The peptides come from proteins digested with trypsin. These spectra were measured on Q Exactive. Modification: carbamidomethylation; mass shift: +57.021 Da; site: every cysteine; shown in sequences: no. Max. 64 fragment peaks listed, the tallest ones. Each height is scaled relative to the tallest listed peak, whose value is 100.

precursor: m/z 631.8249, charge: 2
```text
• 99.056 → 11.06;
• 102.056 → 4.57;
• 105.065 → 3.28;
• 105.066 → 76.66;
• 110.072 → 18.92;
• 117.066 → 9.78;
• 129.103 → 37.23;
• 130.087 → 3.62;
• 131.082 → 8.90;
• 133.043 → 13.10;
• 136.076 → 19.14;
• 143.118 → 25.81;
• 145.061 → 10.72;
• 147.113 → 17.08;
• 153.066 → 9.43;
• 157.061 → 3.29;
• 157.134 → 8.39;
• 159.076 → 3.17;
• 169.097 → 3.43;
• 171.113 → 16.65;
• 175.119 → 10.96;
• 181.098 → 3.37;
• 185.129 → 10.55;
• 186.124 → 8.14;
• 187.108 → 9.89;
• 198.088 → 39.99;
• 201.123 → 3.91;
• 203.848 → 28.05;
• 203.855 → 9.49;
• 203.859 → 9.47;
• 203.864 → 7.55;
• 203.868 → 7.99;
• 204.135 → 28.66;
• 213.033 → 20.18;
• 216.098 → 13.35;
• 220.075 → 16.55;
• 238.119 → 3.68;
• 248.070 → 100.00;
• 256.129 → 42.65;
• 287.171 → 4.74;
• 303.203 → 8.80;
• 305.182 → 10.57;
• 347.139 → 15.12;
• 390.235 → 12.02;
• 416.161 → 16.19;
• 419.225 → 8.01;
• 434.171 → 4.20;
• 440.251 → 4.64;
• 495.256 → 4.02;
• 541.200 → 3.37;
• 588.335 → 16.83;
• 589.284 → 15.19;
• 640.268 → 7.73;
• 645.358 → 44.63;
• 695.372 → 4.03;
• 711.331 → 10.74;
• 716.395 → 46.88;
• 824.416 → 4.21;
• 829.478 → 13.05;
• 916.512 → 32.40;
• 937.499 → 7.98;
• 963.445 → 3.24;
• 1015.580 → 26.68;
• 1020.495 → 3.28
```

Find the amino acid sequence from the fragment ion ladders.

The 2+ precursor ion, m/z 631.8249, has neutral mass 1261.635 Da.

Series: y; read from: C-terminus; start: water plus a proton (19.018):
y1 147.113: +128.095 = K
y2 204.135: +57.022 = G
y3 303.203: +99.068 = V
y4 390.235: +87.032 = S
y6 588.335: +198.100 = possibly P + T
y7 645.358: +57.023 = G
y8 716.395: +71.037 = A
y9 829.478: +113.083 = L/I
y10 916.512: +87.034 = S
y11 1015.580: +99.068 = V
Gap from the last y ion to MH+: 247.06 = possibly C(+57.02) + S

b ions: N-terminus first, starting mass one proton (1.007):
b2 248.070: +247.063 = possibly C(+57.02) + S
b3 347.139: +99.069 = V
b4 434.171: +87.032 = S

Combined: (247.063 Da)VSLAG(198.100 Da)SVGK. These steps give only the mass of each gap. Leu and Ile weigh the same, so both are written L.

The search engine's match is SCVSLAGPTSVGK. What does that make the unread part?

SC(cam) weighs 247.063, for the gap of 247.063.
PT weighs 198.100, for the gap of 198.100.
Its calculated mass is 1261.634 Da, and the precursor gives 1261.635.

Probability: 0.99
Peak identities:
y1: 147.113
y2: 204.135
y3: 303.203
y4: 390.235
y6: 588.335
y7: 645.358
y8: 716.395
y9: 829.478
y10: 916.512
y11: 1015.580
b2: 248.070
b3: 347.139
b4: 434.171
y1-18: 129.103
y1-17: 130.087
y2-18: 186.124
y2-17: 187.108
b4-18: 416.161
a2: 220.075
int LA-28: 157.134
int LA: 185.129
int SL: 201.123
int GPT-18: 238.119
int GPT: 256.129
imm. C(cam): 133.043